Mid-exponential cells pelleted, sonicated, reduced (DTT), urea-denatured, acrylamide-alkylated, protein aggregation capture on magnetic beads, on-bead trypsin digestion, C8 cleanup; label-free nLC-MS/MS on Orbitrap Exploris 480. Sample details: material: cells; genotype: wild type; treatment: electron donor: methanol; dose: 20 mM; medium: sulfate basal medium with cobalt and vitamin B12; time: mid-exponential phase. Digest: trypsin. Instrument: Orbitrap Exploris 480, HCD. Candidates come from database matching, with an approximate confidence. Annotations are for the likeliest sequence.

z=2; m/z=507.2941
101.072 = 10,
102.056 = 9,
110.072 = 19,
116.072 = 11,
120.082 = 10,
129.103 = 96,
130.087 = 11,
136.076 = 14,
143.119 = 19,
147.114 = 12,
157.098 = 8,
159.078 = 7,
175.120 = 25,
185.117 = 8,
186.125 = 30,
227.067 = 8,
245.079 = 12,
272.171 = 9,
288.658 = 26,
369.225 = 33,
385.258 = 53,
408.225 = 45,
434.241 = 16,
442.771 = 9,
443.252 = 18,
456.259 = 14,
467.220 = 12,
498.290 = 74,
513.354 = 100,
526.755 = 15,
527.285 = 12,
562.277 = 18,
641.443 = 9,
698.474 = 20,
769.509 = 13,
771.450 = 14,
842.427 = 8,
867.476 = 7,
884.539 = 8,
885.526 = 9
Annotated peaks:
  102.056 a1
  129.103 y1-18
  130.087 y1-17
  147.114 y1
  186.125 int(GK)
  227.067 b2-18
  245.079 b2
  385.258 y7^2
  434.241 b8^2
  442.771 y8^2
  498.290 parent-18^2
  513.354 y4
  641.443 y5
  698.474 y6
  769.509 y7
  867.476 b8
  884.539 y8
Best match: EDAGKPLRK - almost certain, 99%
Modified residues: none; Molecular formula: C43H76N14O14; Theoretical neutral mass: 1012.5665 Da; Share of listed intensity explained: 57%; Cleavages seen: 6 of 8; Termini: one end was not made by the enzyme